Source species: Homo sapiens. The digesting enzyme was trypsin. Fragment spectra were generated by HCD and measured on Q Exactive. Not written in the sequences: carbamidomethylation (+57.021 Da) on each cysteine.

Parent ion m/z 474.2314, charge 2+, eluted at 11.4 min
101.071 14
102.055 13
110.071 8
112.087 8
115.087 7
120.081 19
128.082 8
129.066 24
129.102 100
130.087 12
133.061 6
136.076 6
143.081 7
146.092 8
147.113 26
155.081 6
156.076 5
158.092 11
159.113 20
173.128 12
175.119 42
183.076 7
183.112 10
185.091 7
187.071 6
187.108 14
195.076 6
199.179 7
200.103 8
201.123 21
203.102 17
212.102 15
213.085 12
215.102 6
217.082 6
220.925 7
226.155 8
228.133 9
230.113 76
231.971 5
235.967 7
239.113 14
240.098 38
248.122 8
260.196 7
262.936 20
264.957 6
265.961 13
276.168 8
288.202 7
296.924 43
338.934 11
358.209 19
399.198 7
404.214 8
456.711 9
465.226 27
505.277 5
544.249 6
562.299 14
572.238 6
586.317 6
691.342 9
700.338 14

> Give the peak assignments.
133.061 y1 +N; 230.113 y2 +P; 358.209 y3 +K; 505.277 y4 +F; 562.299 y5 +G; 691.342 y6 +E; 212.102 y2-H2O; 213.085 y2-NH3; 239.113 b2-H2O; 240.098 b2-NH3; 700.338 b6-H2O; 399.198 b7-H2O²⁺; 101.071 a1; 465.226 parent-H2O²⁺; 102.055 Imm-E; 120.081 Imm-F

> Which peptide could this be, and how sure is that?
QQEGFKPN
Reliability: high